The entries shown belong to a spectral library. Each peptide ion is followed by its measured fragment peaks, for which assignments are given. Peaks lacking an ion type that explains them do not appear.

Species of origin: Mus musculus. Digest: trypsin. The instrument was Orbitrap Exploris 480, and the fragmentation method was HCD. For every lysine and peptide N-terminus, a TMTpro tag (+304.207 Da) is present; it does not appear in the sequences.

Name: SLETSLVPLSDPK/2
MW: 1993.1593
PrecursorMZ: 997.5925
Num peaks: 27
305.215 6 tag ion
364.253 1 a1
392.247 9 b1
413.204 4 int. PLSD
451.321 8 y1
477.337 2 a2
505.333 6 b2
548.376 100 y2
606.381 2 a3
634.376 13 b3
663.403 4 y3
707.430 1 a4
735.425 9 b4
750.436 5 y4
794.462 3 a5
804.447 8 b5-H2O
822.457 21 b5
907.547 9 a6
917.531 13 b6-H2O
935.542 31 b6
942.563 2 y6-H2O
960.573 22 y6
1006.616 4 a7
1016.600 2 b7-H2O
1034.610 30 b7
1059.642 2 y7
1446.807 4 b11
Estimated confidence: almost certain

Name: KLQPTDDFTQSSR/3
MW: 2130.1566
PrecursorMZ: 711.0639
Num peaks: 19
120.082 7 imm F
158.093 9 y1-NH3
175.120 22 y1
305.215 13 tag ion
369.263 18 b1(2+)
425.805 20 b2(2+)
429.163 10 int. PTDD
489.835 47 b3(2+)
578.292 10 y5
703.914 19 b7(2+)
725.361 100 y6
840.389 76 y7
955.416 14 y8
1056.465 11 y9
1135.508 8 y10-H2O
1153.517 93 y10
1264.550 17 y11-NH3
1281.577 8 y11
1394.660 24 y12
Estimated confidence: almost certain

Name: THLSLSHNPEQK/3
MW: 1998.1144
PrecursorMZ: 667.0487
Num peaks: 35
110.072 81 imm H
197.104 12 int. SH-CO
207.088 12 int. SH-H2O
225.099 14 int. SH
252.110 25 int. HN
272.165 17 b2(2+)
305.215 17 tag ion
328.707 10 b3(2+)
339.142 13 int. SHN
363.218 24 b4-H2O(2+)
372.223 43 b4(2+)
403.242 10 y4(2+)
406.263 26 b1
428.766 10 b5(2+)
451.322 36 y1
463.277 22 b6-H2O(2+)
472.282 11 b6(2+)
515.328 11 a2
531.807 10 b7-H2O(2+)
543.323 56 b2
562.354 14 y2-NH3
579.381 40 y2
597.833 20 b8(2+)
628.413 12 a3
656.408 30 b3
708.424 19 y3
725.429 15 b4-H2O
743.441 33 b4
805.478 100 y4
828.530 11 a5
838.516 10 b5-H2O
856.526 28 b5
919.522 15 y5
925.547 36 b6-H2O
943.557 15 b6
Estimated confidence: almost certain

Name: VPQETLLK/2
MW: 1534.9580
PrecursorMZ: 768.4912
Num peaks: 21
226.120 13 int. PQ
305.215 37 tag ion
355.163 14 int. PQE
376.289 59 a1
404.284 100 b1
451.322 37 y1
456.211 10 int. PQET
564.407 24 y2
569.296 7 int. PQETL
629.398 4 b3
677.492 12 y3
682.380 5 int. PQETLL
758.441 5 b4
778.540 12 y4
859.489 6 b5
907.584 9 y5
972.567 7 b6
1035.641 3 y6
1085.661 4 b7
1114.684 4 y7-H2O
1132.696 45 y7
Estimated confidence: almost certain